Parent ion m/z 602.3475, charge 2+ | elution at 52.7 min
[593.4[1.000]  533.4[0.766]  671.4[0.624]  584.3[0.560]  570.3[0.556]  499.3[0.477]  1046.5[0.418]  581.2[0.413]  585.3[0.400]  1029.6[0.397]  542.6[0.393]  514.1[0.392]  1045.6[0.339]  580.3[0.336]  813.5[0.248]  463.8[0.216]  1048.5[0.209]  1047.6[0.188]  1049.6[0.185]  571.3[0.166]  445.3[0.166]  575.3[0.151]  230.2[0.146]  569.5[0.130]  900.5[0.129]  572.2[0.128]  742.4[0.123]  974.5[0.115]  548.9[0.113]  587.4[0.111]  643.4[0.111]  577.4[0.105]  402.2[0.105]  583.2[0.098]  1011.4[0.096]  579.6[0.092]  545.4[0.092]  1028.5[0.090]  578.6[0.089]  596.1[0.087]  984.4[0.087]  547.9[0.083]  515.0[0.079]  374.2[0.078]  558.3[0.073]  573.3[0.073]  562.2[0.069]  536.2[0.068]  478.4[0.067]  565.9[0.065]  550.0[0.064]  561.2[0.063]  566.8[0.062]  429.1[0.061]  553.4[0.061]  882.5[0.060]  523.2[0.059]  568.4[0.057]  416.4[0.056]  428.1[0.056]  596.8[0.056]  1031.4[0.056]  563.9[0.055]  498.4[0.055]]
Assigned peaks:
| m/z | ion |
|---|---|
| 374.2 | y_3-NH3 |
| 429.1 | b_2 |
| 445.3 | y_4-NH3 |
| 533.4 | y_5 |
| 593.4 | precursor-H2O 2+ |
| 643.4 | a_4 |
| 671.4 | b_4 |
| 742.4 | b_5 |
| 813.5 | b_6 |
| 882.5 | b_7-H2O |
| 900.5 | b_7 |
| 1029.6 | b_8 |
Top candidate: K[TMT6plex]ALEAASER
Estimated probability: 70%
Runners-up: nothing close

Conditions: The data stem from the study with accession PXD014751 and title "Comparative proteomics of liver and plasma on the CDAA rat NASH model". Sample species: Rattus norvegicus. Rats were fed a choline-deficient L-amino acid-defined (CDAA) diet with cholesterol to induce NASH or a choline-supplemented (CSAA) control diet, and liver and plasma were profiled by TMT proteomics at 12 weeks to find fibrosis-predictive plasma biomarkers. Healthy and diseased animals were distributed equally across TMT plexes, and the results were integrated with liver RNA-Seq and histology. The sample: strain: Han Wistar (RjHan:WI); time: 12 weeks on diet; diet: CDAA and CSAA animals mixed in one TMT plex. The proteins had been digested by trypsin. Which instrument and fragmentation? Orbitrap Fusion Lumos and CID. Low-resolution MS/MS; allow 0.5 m/z on fragment masses.